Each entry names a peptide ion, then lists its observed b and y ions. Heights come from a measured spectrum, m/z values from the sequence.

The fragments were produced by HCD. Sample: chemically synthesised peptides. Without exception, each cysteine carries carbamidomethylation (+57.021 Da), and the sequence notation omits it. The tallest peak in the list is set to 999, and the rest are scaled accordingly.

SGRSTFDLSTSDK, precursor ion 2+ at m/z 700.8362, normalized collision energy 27
1254.560 / 492 (b12); 1139.533 / 223 (b11); 1100.511 / 54 (y10); 1052.501 / 232 (b10); 951.453 / 193 (b9);
864.421 / 310 (b8); 751.337 / 999 (b7); 650.336 / 700 (y6); 537.251 / 367 (y5); 489.242 / 34 (b5);
450.219 / 198 (y4); 349.172 / 235 (y3); 301.162 / 39 (b3); 262.140 / 281 (y2); 147.113 / 440 (y1)

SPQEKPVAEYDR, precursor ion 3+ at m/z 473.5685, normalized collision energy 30
1106.548 / 16 (y9); 977.505 / 38 (y8); 966.489 / 15 (b9); 849.410 / 599 (y7); 837.446 / 44 (b8);
766.409 / 59 (b7); 752.357 / 112 (y6); 667.341 / 63 (b6); 666.333 / 256 (y11²⁺); 653.289 / 999 (y5);
622.793 / 34 (b11²⁺); 617.807 / 623 (y10²⁺); 582.252 / 613 (y4); 570.288 / 111 (b5); 553.777 / 272 (y9²⁺);
489.256 / 238 (y8²⁺); 483.748 / 46 (b9²⁺); 453.209 / 605 (y3); 442.193 / 122 (b4); 425.209 / 339 (y7²⁺);
419.227 / 79 (b8²⁺); 383.708 / 107 (b7²⁺); 334.174 / 95 (b6²⁺); 327.148 / 55 (y5²⁺); 313.151 / 64 (b3);
290.146 / 104 (y2); 227.108 / 19 (y3²⁺); 185.092 / 413 (b2); 175.119 / 294 (y1)

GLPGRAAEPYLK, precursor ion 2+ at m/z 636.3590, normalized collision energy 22
1125.605 / 318 (b11); 1101.605 / 113 (y10); 1012.521 / 515 (b10); 849.458 / 68 (b9); 752.405 / 746 (b8);
563.306 / 292 (b11²⁺); 551.306 / 999 (y10²⁺); 520.313 / 667 (y4); 506.764 / 206 (b10²⁺); 260.197 / 145 (y2);
147.113 / 320 (y1)

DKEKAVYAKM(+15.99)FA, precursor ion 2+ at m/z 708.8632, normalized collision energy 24
1173.597 / 71 (y10); 1044.555 / 124 (y9); 1033.568 / 399 (b9); 916.460 / 190 (y8); 905.473 / 276 (b8);
845.423 / 151 (y7); 834.436 / 230 (b7); 746.354 / 351 (y6); 671.372 / 352 (b6); 664.339 / 999 (b11²⁺);
651.350 / 404 (y11²⁺); 590.805 / 519 (b10²⁺); 587.302 / 70 (y10²⁺); 583.291 / 189 (y5); 572.304 / 125 (b5);
517.287 / 120 (b9²⁺); 512.254 / 206 (y4); 501.267 / 196 (b4); 384.159 / 263 (y3); 373.172 / 200 (b3);
244.129 / 170 (b2); 237.123 / 114 (y2)

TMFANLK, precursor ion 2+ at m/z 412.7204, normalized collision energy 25
723.386 / 104 (y6); 592.345 / 999 (y5); 445.277 / 124 (y4); 380.164 / 5 (b3); 374.240 / 51 (y3);
362.197 / 25 (y6²⁺); 296.676 / 15 (y5²⁺); 260.197 / 32 (y2); 233.095 / 148 (b2); 147.113 / 18 (y1)